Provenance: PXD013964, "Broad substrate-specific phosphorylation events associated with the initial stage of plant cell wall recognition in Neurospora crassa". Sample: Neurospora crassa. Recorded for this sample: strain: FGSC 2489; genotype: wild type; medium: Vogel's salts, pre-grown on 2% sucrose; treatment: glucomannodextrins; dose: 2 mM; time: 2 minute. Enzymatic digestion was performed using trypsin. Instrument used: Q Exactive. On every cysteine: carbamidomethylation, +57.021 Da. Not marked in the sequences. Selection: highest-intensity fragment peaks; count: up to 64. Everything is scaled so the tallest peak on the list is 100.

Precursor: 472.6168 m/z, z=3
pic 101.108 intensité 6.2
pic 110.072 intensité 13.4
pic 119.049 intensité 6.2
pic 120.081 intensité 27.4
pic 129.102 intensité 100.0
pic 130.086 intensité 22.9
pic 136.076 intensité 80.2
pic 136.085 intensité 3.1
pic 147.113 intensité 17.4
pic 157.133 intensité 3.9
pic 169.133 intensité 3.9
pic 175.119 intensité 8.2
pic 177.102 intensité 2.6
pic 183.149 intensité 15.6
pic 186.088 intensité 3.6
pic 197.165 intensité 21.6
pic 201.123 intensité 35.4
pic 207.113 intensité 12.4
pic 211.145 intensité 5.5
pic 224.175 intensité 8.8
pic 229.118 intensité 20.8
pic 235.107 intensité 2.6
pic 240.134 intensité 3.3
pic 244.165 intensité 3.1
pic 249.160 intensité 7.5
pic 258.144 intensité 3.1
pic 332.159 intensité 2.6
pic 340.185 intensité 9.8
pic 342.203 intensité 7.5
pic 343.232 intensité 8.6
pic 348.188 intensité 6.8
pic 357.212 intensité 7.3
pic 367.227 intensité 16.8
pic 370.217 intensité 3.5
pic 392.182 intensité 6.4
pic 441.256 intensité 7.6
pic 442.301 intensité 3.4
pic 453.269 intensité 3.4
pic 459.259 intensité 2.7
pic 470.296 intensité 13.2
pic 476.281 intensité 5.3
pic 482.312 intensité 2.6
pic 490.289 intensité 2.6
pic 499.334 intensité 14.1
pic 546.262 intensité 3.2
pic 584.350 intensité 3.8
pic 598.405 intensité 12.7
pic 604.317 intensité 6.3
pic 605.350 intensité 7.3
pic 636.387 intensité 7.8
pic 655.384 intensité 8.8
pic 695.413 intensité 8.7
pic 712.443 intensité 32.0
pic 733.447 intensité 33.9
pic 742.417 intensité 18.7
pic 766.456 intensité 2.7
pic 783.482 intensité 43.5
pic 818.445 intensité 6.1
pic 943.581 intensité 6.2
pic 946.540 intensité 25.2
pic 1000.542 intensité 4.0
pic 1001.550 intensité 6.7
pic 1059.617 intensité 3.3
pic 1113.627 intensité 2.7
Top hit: KLDLYANVRPVK
ID confidence: firm
Chemical formula: C65H110N18O17
Calculated monoisotopic mass: 1414.8296 Da
Precursor error: -0.8 ppm
Explained intensity: 67%
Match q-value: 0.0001
Organism: Neurospora crassa
Observed mass: 1414.829 Da
Annotation: [(129.102, "y1-H2O+"), (136.076, "imm(Y)"), (783.482, "y7+"), (201.123, "int LD-CO"), (712.443, "y6+"), (946.540, "y8+"), (130.086, "y1-NH3+"), (229.118, "int LD"), (147.113, "y1+"), (499.334, "y4+"), (470.296, "b4+"), (598.405, "y5+"), (207.113, "int YA-CO"), (340.185, "b3-NH3+"), (224.175, "b2-H2O+"), (695.413, "y6-NH3+"), (343.232, "y3+"), (441.256, "int ANVR"), (342.203, "int LDL"), (357.212, "b3+"), (348.188, "int LYA"), (392.182, "int DLY"), (101.108, "a1+"), (818.445, "b7+"), (186.088, "int AN"), (370.217, "int NVR"), (442.301, "a4+"), (453.269, "b4-NH3+"), (1059.617, "y9+"), (459.259, "b8++"), (766.456, "y7-NH3+"), (235.107, "int YA"), (482.312, "y4-NH3+")]